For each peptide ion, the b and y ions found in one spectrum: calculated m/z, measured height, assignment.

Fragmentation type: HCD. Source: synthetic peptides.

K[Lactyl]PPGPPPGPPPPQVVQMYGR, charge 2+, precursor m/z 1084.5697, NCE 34
175.119	29	y1
232.140	8	y2
298.176	18	b2
395.204	7	y3
395.229	21	b3
452.250	24	b4
549.303	19	b5
646.356	6	b6
654.303	5	y5
684.858	13	y12(2+)
753.371	13	y6
761.895	19	y14(2+)
800.430	10	b8
810.422	75	y15(2+)
858.948	60	y16(2+)
887.459	11	y17(2+)
887.471	11	b17(2+)
897.483	7	b9
935.985	16	y18(2+)
984.512	100	y19(2+)
1077.551	7	y9
1174.604	24	y10
1271.656	41	y11
1368.709	37	y12
1425.731	15	y13
1522.783	51	y14
1619.836	41	y15
1716.889	18	y16
1773.911	18	y17
1773.936	18	b17
1870.963	40	y18

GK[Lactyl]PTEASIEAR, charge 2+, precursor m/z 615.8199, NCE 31
175.119	26	y1
246.156	8	y2
258.145	39	b2
355.198	5	b3
375.199	3	y3
388.201	5	y7(2+)
438.725	1	y8(2+)
487.251	39	y9(2+)
493.245	1	b9(2+)
575.315	7	y5
585.288	2	b5
587.309	4	y10(2+)
646.352	14	y6
775.394	16	y7
856.441	1	b8
876.442	13	y8
973.495	100	y9

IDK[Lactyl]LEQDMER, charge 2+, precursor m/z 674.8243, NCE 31
175.119	22	y1
229.118	21	b2
304.162	9	y2
339.647	1	y5(2+)
404.169	1	y6(2+)
429.234	91	b3
435.202	20	y3
460.711	1	y7(2+)
523.247	1	b8(2+)
542.318	3	b4
550.229	31	y4
560.769	7	y8(2+)
618.282	3	y9(2+)
671.361	1	b5
678.288	50	y5
799.420	1	b6
807.330	100	y6
914.447	3	b7
920.414	85	y7
1045.487	1	b8
1120.530	21	y8
1235.557	26	y9

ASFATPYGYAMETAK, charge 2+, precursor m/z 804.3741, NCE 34
147.113	11	y1
159.076	5	b2
218.150	6	y2
306.145	29	b3
319.198	15	y3
377.182	11	b4
407.194	4	y7(2+)
448.240	9	y4
478.230	7	b5
565.763	11	y10(2+)
579.281	17	y5
650.318	15	y6
813.381	9	y7
870.403	35	y8
1033.466	18	y9
1130.519	100	y10
1231.566	14	y11
1302.604	6	y12

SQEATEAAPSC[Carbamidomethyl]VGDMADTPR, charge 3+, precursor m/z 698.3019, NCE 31
175.119	10	y1
216.098	33	b2
272.172	18	y2
345.666	2	y6(2+)
373.219	36	y3
403.179	2	y7(2+)
416.178	17	b4
488.246	18	y4
517.225	6	b5
559.283	29	y5
561.239	2	y10(2+)
604.755	1	y11(2+)
646.268	7	b6
653.282	47	y12(2+)
688.800	8	y13(2+)
690.324	36	y6
717.305	15	b7
788.342	27	b8
788.840	1	y15(2+)
805.351	19	y7
839.364	1	y16(2+)
862.372	100	y8
939.404	1	y18(2+)
961.441	25	y9
972.427	1	b10
1121.471	11	y10
1132.458	2	b11
1208.503	11	y11
1231.526	1	b12
1288.547	3	b13
1305.556	12	y12
1376.593	1	y13
1403.574	1	b14
1447.630	1	y14